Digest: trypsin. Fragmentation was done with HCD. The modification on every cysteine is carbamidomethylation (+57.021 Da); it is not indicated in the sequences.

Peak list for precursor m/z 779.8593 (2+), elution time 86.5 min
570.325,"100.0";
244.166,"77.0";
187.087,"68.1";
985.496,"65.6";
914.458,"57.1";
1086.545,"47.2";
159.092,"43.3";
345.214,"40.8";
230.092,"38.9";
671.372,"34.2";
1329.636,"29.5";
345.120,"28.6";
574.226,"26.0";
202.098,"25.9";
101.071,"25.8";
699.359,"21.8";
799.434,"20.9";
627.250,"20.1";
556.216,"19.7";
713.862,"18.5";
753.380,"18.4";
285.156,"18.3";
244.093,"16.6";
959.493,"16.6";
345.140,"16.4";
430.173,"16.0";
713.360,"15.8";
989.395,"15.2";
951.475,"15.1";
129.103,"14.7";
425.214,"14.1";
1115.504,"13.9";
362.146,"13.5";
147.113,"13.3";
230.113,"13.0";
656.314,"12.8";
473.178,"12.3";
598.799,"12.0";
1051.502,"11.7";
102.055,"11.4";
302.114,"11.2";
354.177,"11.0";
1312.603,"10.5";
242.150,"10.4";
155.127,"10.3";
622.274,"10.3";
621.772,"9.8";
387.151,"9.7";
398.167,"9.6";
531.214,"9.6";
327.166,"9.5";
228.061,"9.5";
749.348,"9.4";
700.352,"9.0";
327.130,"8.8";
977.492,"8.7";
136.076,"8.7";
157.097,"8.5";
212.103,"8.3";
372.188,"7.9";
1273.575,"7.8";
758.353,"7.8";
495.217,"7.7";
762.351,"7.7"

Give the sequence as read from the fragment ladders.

The uncharged mass of the precursor at m/z 779.8593 (2+) is 1557.704 Da.

y ions in order from the C-terminus, measured from water plus a proton (19.018):
y1 147.113: +128.095 = K
y2 244.166: +97.053 = P
y3 345.214: +101.048 = T
y 570.325: +225.111 = possibly P + Q
y 671.372: +101.047 = T
y 799.434: +128.062 = Q
y 914.458: +115.024 = D
y 985.496: +71.038 = A
y 1086.545: +101.049 = T
y 1329.636: +243.091 = possibly D + Q, or E + N, or G + W
Intact peptide (MH+) less the final y ion: 229.08 = possibly D + N

b ladder (N-terminus first), start = proton (1.007):
b 230.092: +229.085 = possibly D + N
b 345.120: +115.028 = D
b 473.178: +128.058 = Q
b 574.226: +101.048 = T
b 989.395: +415.169 = a gap, not read here

Putting the steps together: (229.085 Da)DQTADQT(225.111 Da)TPK. This is not a full sequence.

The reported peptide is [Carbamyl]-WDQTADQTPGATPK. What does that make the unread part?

229.085 Da is [Carbamyl]-W, whose residues add up to 229.085.
225.111 Da is PGA, whose residues add up to 225.111.
Calculated mass 1557.706 Da; observed 1557.704 Da.

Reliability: very strong, 99%
Fragment ions: 570.325 y6, 244.166 y2, 985.496 y10, 914.458 y9, 1086.545 y11, 159.092 Imm-W, 345.214 y3, 230.092 b1, 671.372 y7, 1329.636 y13, 345.120 b2, 574.226 b4, 202.098 a1, 101.071 Imm-Q, 799.434 y8, 627.250 b5-H2O, 556.216 b4-H2O, 244.093 internal-DQ, 345.140 internal-DQT, 989.395 b8, 129.103 y1-H2O, 147.113 y1, 230.113 internal-QT, 656.314 y13-H2O 2+, 473.178 b3, 598.799 y12-H2O 2+, 1312.603 y13-NH3, 327.166 internal-QTP, 327.130 internal-DQT-H2O, 212.103 internal-QT-H2O